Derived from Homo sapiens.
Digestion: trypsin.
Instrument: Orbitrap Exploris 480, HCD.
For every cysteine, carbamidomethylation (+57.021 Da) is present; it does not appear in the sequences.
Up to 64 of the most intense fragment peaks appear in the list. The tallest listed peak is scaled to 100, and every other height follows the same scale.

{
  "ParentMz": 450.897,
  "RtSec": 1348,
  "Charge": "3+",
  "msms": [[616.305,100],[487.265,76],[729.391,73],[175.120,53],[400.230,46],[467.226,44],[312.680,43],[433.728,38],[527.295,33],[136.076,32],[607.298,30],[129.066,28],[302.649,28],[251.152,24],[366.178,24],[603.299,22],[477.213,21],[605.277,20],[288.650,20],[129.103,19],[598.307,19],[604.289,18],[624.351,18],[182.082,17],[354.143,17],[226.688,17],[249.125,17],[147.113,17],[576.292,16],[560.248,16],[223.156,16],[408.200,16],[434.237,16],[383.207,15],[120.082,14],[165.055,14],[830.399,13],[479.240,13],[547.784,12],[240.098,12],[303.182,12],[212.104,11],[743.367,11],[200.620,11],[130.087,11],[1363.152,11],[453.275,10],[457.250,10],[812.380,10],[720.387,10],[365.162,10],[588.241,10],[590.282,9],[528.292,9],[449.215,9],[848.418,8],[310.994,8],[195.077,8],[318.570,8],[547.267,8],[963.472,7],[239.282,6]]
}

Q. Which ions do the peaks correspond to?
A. y1 at 175.120; y3++ at 200.620; int(LH-CO) at 223.156; b2-NH3 at 240.098; int(LH) at 251.152; b5-H2O++ at 302.649; y2 at 303.182; b3-H2O at 354.143; int(DLH) at 366.178; y3-NH3 at 383.207; y3 at 400.230; y7++ at 433.728; b4-H2O at 467.226; y4 at 487.265; y9++ at 547.784; y10-NH3++ at 603.299; b5-H2O at 604.289; b5-NH3 at 605.277; y5 at 616.305; y6 at 729.391

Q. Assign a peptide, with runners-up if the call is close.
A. QQDLHLESPQR
Confidence: secure, 99%

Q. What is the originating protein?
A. Coiled-coil domain-containing protein 86 (CCDC86, Q9H6F5), residues 95 to 105.

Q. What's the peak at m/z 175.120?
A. m/z 175.120 is assigned as y1, that is, the last residue (R), charge 1+.